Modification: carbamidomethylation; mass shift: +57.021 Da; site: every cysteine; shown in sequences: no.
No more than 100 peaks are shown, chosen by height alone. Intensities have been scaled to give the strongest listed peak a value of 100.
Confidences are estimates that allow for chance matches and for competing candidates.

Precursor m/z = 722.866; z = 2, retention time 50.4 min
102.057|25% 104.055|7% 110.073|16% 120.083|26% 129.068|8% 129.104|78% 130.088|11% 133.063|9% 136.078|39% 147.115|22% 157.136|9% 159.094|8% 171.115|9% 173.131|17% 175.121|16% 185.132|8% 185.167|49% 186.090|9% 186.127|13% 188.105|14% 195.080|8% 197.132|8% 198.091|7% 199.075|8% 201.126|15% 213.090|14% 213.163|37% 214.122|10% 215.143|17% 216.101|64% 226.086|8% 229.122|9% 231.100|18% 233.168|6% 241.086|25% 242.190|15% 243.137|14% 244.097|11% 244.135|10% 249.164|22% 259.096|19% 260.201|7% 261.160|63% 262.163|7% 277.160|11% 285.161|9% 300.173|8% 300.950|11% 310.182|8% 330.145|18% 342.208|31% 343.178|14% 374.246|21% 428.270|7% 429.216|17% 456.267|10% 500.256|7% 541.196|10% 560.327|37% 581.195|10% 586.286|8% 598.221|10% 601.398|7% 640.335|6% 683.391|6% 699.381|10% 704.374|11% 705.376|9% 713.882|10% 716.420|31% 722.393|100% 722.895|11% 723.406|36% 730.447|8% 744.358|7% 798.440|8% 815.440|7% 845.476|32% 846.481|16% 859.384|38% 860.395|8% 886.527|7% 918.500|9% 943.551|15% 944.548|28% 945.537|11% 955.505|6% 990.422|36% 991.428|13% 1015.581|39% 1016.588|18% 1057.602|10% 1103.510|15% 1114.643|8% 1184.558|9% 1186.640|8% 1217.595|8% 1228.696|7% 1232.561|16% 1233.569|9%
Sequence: EEENGGIGVWLKN
P(correct): 99%
Modifications: none; Monoisotopic mass: 1443.6994 Da; Bond coverage: 9 of 12; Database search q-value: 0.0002; From protein: DUF910 domain-containing protein (yqgQ, A0A1D2KQ53); Position in protein: 61-73; Species: Brochothrix thermosphacta; Order taken from the database: G6-I7, G8-V9
Marked peaks: 133.063 y1, 261.160 y2, 374.246 y3, 560.327 y4, 716.420 y6, 886.527 y8, 943.551 y9, 1057.602 y10, 1186.640 y11, 259.096 b2, 244.135 y2-NH3, 241.086 b2-H2O, 541.196 b5-H2O, 598.221 b6-H2O, 102.057 a1, 231.100 a2, 285.161 int(GGIG), 428.270 int(WLK), 456.267 int(IGVW), 159.094 imm W, 262.163 y2 M+1

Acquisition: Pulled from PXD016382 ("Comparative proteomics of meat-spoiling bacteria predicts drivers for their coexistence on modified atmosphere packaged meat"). Sample conditions: material: bacterial cells; medium: meat simulation medium; time: exponential growth phase. Protease used: trypsin. Instrument: Q Exactive HF-X, HCD.